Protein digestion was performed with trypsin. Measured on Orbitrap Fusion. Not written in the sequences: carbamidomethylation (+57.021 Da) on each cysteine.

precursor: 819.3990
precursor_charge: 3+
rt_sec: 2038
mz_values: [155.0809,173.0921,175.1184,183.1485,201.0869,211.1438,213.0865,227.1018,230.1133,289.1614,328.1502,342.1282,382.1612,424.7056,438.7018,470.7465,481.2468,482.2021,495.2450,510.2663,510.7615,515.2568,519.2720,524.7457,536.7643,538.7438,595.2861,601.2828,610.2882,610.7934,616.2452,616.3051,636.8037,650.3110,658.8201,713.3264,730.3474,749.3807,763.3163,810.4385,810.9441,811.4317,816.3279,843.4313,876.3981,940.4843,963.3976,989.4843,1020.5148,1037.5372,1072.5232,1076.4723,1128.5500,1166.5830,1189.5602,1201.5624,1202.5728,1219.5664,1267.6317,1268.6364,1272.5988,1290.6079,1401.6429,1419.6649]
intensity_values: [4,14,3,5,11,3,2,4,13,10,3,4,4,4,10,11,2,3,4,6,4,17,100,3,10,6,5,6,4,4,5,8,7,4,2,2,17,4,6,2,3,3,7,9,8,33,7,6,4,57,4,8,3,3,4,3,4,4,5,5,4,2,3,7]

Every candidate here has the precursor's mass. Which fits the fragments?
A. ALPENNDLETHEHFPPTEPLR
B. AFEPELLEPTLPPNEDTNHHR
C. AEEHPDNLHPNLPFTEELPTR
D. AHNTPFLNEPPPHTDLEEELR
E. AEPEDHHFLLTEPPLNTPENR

Option: E; peptide: AEPEDHHFLLTEPPLNTPENR. The b and y ions that match come to 1 for A, 1 for B, 3 for C, 1 for D and 23 for E.

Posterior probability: 99%
Peak assignments:
y9++ 519.2720
y9 1037.5372
y8 940.4843
y6 730.3474
y4 515.2568
a2 173.0921
y8++ 470.7465
b2 201.0869
y2 289.1614
y7 843.4313
b9 1076.4723
y5 616.3051
b11-H2O++ 636.8037
b12 1419.6649
b8 963.3976
b7 816.3279
int PEDHHF 763.3163
y9-H2O++ 510.2663
b9++ 538.7438
b10++ 595.2861
y11 iso1 1268.6364
int PEDHH 616.2452
int PL-CO 183.1485
y11 1267.6317
b10 1189.5602
y9-NH3 1020.5148
b11-H2O 1272.5988
int EP 227.1018
y9-NH3++ 510.7615
int PED 342.1282
int PL 211.1438
y19++ 1128.5500
y10 1166.5830
b12-H2O 1401.6429
b8++ 482.2021
int TEP 328.1502
y1 175.1184
y6-NH3 713.3264
b11 1290.6079